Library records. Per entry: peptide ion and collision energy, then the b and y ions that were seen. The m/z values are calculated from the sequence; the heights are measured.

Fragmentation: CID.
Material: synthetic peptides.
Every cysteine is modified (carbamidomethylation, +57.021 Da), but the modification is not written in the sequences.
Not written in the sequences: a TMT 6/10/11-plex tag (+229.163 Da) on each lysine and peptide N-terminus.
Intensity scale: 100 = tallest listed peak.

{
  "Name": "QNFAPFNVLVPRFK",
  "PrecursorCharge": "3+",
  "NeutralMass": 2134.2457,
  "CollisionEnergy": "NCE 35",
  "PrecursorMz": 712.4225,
  "mz_values": [358.229, 376.276, 388.753, 438.287, 472.272, 494.829, 523.344, 544.363, 601.385, 619.340, 674.919, 679.445, 690.377, 723.445, 758.964, 776.498, 806.962, 832.498, 875.566, 880.496, 889.519, 934.498, 988.651, 1048.541, 1087.719, 1147.610, 1201.762, 1260.694, 1359.762, 1445.883, 1516.920],
  "intensity_values": [20, 11, 16, 7, 20, 7, 15, 7, 7, 36, 4, 5, 100, 71, 31, 53, 11, 38, 16, 9, 98, 7, 42, 20, 5, 9, 5, 5, 13, 20, 4],
  "ion": ["b1", "y1", "y4^2", "y5^2", "b2", "y6^2", "y2", "y7^2", "y8^2", "b3", "y9^2", "y3", "b4", "y10^2", "y11^2", "y4", "b12^2", "y12^2", "y5", "b13^2", "y13^2", "b6", "y6", "b7", "y7", "b8", "y8", "b9", "b10", "y10", "y11"]
}

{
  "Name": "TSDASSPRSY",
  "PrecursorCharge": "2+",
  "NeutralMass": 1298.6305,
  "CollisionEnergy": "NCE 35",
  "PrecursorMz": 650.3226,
  "mz_values": [269.113, 331.218, 418.250, 516.270, 522.267, 533.277, 559.786, 604.314, 609.299, 691.346, 696.331, 767.368, 778.378, 882.395, 969.427],
  "intensity_values": [2, 5, 4, 33, 10, 99, 9, 12, 4, 11, 5, 100, 29, 4, 11],
  "ion": ["y2", "b1", "b2", "b8^2", "y4", "b3", "b9^2", "b4", "y5", "b5", "y6", "y7", "b6", "y8", "y9"]
}

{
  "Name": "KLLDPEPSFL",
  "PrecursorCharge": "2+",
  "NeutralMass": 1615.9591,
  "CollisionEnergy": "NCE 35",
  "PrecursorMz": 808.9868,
  "mz_values": [279.170, 463.255, 513.342, 577.863, 587.428, 626.389, 669.905, 689.350, 700.512, 743.440, 813.596, 928.623, 1030.546, 1154.719],
  "intensity_values": [3, 27, 1, 28, 5, 3, 15, 38, 6, 23, 2, 100, 1, 27],
  "ion": ["y2", "y4", "b5^2", "b6^2", "b1", "b7^2", "b8^2", "y6", "b2", "b9^2", "b3", "b4", "y9", "b6"]
}

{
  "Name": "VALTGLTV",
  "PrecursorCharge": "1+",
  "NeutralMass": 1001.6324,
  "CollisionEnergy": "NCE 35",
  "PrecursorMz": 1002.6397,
  "mz_values": [329.239, 400.276, 513.360, 614.407, 671.429, 674.408, 784.513, 885.561],
  "intensity_values": [11, 25, 33, 34, 60, 1, 100, 71],
  "ion": ["b1", "b2", "b3", "b4", "b5", "y7", "b6", "b7"]
}

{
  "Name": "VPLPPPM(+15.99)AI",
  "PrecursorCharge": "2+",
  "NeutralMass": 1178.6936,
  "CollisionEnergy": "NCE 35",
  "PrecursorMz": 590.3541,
  "mz_values": [329.239, 447.227, 539.375, 544.280, 636.428, 641.333, 851.470, 977.569],
  "intensity_values": [6, 1, 100, 3, 3, 88, 6, 2],
  "ion": ["b1", "y4", "b3", "y5", "b4", "y6", "y8", "b7"]
}

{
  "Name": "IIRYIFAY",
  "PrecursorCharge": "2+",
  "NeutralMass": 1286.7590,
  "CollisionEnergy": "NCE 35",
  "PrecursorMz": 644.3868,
  "mz_values": [182.081, 253.118, 343.254, 388.255, 400.187, 444.797, 456.338, 473.263, 513.271, 518.331, 553.850, 612.439, 676.334, 775.503, 832.435, 888.587, 945.519, 1035.655, 1106.692],
  "intensity_values": [2, 9, 16, 14, 3, 30, 11, 3, 3, 94, 100, 11, 1, 5, 8, 18, 33, 19, 14],
  "ion": ["y1", "y2", "b1", "b4^2", "y3", "b5^2", "b2", "y7^2", "y4", "b6^2", "b7^2", "b3", "y5", "b4", "y6", "b5", "y7", "b6", "b7"]
}

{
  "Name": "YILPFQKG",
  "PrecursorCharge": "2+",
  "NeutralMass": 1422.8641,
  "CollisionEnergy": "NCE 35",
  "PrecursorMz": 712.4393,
  "mz_values": [393.234, 403.242, 433.297, 459.784, 506.318, 561.356, 619.402, 674.923, 805.477, 863.523, 918.561, 991.581, 1031.645],
  "intensity_values": [30, 7, 13, 2, 51, 7, 66, 20, 100, 3, 36, 3, 22],
  "ion": ["b1", "y5^2", "y2", "y6^2", "b2", "y3", "b3", "b7^2", "y5", "b5", "y6", "b6", "y7"]
}

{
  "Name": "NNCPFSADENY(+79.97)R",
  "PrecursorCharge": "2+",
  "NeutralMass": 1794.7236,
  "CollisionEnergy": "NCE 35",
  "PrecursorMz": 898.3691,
  "mz_values": [344.213, 418.149, 458.256, 532.192, 589.729, 618.287, 661.234, 669.745, 715.339, 726.766, 776.261, 847.298, 862.408, 934.330, 949.440, 1020.477, 1081.399, 1135.504, 1178.451, 1264.547, 1338.482, 1378.589, 1452.525, 1621.619],
  "intensity_values": [12, 4, 18, 19, 2, 44, 23, 1, 4, 1, 17, 15, 29, 20, 17, 19, 11, 100, 43, 19, 5, 5, 7, 6],
  "ion": ["b1", "y2", "b2", "y3", "y9^2", "b3", "y4", "y10^2", "b4", "y11^2", "y5", "y6", "b5", "y7", "b6", "b7", "y8", "b8", "y9", "b9", "y10", "b10", "y11", "b11"]
}

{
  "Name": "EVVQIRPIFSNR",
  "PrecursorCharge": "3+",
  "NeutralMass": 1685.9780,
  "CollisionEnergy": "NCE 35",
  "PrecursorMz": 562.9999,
  "mz_values": [175.119, 289.162, 359.213, 367.203, 376.194, 445.254, 458.281, 477.800, 501.796, 523.262, 526.327, 582.869, 615.359, 636.346, 656.403, 664.893, 685.408, 699.919, 733.399, 756.940, 798.492],
  "intensity_values": [8, 1, 13, 7, 4, 5, 25, 76, 3, 17, 4, 22, 9, 4, 41, 34, 45, 34, 86, 100, 12],
  "ion": ["y1", "y2", "b1", "y6^2", "y3", "y7^2", "b2", "b6^2", "y8^2", "y4", "b7^2", "b8^2", "y10^2", "y5", "b9^2", "y11^2", "b4", "b10^2", "y6", "b11^2", "b5"]
}

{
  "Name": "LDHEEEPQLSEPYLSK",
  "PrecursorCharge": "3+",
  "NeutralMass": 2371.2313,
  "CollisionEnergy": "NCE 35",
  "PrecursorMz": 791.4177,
  "mz_values": [376.276, 418.758, 427.216, 458.281, 463.308, 491.738, 540.264, 576.392, 595.340, 604.293, 647.366, 660.835, 695.893, 704.351, 724.383, 739.455, 760.414, 768.873, 817.399, 836.508, 853.425, 898.931, 955.473, 965.551, 982.468, 998.989, 1052.583, 1165.667, 1207.579, 1320.663, 1407.695, 1536.738],
  "intensity_values": [6, 12, 1, 2, 18, 4, 3, 12, 3, 23, 7, 29, 40, 10, 2, 5, 84, 79, 4, 100, 4, 10, 16, 11, 27, 6, 16, 3, 1, 2, 1, 6],
  "ion": ["y1", "y5^2", "b5^2", "b2", "y2", "b6^2", "b7^2", "y3", "b3", "b8^2", "y9^2", "b9^2", "y10^2", "b10^2", "b4", "y4", "y11^2", "b11^2", "b12^2", "y5", "b5", "b13^2", "b14^2", "y6", "b6", "b15^2", "y7", "y8", "b8", "b9", "b10", "b11"]
}

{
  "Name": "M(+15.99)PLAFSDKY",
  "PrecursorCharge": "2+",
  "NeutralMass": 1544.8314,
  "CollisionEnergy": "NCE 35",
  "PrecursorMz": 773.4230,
  "mz_values": [377.206, 539.339, 682.886, 741.398, 888.466, 1007.507, 1169.640],
  "intensity_values": [2, 7, 2, 100, 1, 3, 6],
  "ion": ["b1", "y2", "b8^2", "y4", "y5", "b7", "y8"]
}